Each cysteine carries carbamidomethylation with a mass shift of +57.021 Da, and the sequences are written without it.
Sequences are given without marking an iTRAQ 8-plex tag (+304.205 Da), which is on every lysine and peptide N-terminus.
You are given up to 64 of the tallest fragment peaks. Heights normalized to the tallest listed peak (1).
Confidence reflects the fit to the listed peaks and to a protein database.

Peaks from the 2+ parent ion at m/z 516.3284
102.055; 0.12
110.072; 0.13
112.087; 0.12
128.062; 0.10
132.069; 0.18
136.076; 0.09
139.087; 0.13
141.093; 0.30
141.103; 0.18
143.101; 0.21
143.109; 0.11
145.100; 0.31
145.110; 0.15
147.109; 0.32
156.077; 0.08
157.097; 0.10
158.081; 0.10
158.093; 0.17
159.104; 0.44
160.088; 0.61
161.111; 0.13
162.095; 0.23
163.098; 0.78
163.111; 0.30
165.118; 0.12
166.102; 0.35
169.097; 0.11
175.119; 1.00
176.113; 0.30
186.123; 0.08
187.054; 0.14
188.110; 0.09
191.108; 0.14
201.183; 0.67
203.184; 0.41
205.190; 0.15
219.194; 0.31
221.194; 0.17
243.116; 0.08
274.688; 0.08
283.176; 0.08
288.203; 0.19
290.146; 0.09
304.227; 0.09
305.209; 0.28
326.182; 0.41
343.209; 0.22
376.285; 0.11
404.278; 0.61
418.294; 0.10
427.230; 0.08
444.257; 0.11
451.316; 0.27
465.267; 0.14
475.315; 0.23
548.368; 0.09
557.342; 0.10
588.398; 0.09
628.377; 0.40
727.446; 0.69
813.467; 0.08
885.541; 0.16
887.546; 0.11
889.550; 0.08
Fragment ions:
| m/z | ion |
|---|---|
| 112.087 | immonium R-17 |
| 158.093 | y1-17 |
| 175.119 | y1 |
| 326.182 | y3-17 |
| 343.209 | y3 |
| 376.285 | a1 |
| 404.278 | b1 |
| 427.230 | y4-17 |
| 444.257 | y4 |
| 475.315 | b2 |
| 557.342 | y5 |
| 588.398 | b3 |
| 628.377 | y6 |
Possible identities:
1. VAITPAR (0.99)
Theoretical neutral mass: 1030.6442 Da; Intensity explained: 25%; Cleavages seen: 5 of 6; Taxon: Microcystis aeruginosa; Observed mass: 1030.642 Da

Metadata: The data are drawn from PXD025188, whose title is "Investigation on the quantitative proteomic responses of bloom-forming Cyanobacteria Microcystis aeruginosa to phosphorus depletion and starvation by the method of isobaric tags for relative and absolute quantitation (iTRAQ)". Derived from Microcystis aeruginosa. Sample conditions: strain: FACHB-905; material: cells; medium: BG-11 with varied phosphorus; time: 7 days; mixed conditions: phosphorus 5.4 mg/L (2 replicates), 0.054 mg/L (3 replicates), 0 mg/L (3 replicates); fraction: SCX fraction 5. Protease: trypsin. Instrument = Q Exactive HF; fragmentation = HCD.